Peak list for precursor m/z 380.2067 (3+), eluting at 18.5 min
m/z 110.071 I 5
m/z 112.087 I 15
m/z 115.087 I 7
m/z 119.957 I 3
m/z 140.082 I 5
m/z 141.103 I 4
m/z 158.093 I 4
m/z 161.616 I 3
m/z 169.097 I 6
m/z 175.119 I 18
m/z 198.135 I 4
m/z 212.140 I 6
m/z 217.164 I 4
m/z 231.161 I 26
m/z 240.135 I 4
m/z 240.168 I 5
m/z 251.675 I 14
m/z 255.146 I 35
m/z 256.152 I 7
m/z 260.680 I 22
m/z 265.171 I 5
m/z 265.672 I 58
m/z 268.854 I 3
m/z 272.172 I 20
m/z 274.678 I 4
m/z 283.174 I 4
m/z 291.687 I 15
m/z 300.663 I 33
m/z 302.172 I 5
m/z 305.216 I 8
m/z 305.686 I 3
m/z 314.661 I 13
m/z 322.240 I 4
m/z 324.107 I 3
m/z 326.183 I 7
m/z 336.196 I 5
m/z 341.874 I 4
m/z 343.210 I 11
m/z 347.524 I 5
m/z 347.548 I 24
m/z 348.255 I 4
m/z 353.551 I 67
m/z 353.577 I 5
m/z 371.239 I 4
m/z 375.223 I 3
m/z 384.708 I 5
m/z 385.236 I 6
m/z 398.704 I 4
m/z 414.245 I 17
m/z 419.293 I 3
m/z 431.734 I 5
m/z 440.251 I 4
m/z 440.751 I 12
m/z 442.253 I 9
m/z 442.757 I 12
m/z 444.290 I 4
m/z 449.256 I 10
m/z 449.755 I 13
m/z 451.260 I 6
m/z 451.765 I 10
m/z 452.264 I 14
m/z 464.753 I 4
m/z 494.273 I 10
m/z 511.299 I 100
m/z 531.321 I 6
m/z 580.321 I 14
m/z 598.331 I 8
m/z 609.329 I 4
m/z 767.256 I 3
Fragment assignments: y1 175.119, y2 272.172, y3 343.210, y4 414.245, y5 511.299, y5 2+ 256.152, b1 2+ 231.161, b2 2+ 314.661, b4 2+ 398.704, y1-NH3 158.093, y2-NH3 255.146, y3-NH3 326.183, y5-NH3 494.273, y6-H3PO4 580.321, b2-H3PO4 2+ 265.672, b5-H3PO4 2+ 385.236, prec-H3PO4 3+ 347.548, internal PA-CO 141.103, internal PA 169.097, internal PAA 240.135, imm. R-NH3 112.087, intact tag 305.216
Top hit: [TMTpro]-RS[Phospho]PAAPR - 99%
Calculated monoisotopic mass: 1137.5980 Da | Precursor error: +0.2 ppm | Cleavages seen: 6 of 6 | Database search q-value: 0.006 | Protein match: GAS2-like protein 1 (GAS2L1, Q99501) | Taxon: Homo sapiens | Precursor neutral mass: 1137.598 Da

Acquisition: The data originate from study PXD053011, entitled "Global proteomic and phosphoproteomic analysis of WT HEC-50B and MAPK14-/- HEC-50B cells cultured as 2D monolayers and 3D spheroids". Species of origin: Homo sapiens. The sample: strain: HEC-50B; material: cells; time: 12 days culture; extract: phosphopeptides (Fe-NTA enrichment); mixed conditions: wild type and MAPK14 knockout, 2D monolayer and 3D spheroid; fraction: 1. The protease here was trypsin. Instrument: Orbitrap Exploris 480 (fragmentation by HCD).